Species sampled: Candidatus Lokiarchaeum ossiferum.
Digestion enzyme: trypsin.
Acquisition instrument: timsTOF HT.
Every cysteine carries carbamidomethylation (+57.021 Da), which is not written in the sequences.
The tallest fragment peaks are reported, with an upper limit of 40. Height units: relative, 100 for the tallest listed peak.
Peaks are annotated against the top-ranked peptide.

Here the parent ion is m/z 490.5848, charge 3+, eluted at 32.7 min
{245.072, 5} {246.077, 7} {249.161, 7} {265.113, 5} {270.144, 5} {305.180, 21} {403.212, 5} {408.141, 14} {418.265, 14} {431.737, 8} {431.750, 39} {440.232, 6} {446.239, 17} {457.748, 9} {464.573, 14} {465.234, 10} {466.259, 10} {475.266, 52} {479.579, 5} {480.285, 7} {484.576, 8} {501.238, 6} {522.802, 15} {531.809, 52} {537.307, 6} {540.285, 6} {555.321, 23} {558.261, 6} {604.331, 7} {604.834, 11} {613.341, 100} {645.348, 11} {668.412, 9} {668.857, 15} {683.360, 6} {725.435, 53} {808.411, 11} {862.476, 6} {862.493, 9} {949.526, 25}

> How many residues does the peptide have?
Residues: 13.

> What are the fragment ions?
613.341 -> y11++, 725.435 -> y7, 531.809 -> y10++, 475.266 -> y9++, 431.750 -> y8++, 949.526 -> y9, 555.321 -> y5, 305.180 -> y3, 668.857 -> y12-H2O++, 522.802 -> y10-H2O++, 418.265 -> y4, 408.141 -> b3, 466.259 -> y9-H2O++, 862.493 -> y8, 668.412 -> y6, 604.331 -> y11-H2O++

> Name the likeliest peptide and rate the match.
DEYLSHGIHIGTK (99%)

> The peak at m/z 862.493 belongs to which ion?
m/z 862.493 is assigned as y8, that is, the last 8 residues (HGIHIGTK), charge 1+.

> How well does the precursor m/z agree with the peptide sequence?
The theoretical value, m/z 490.5843, yields a relative error of +1.0 ppm.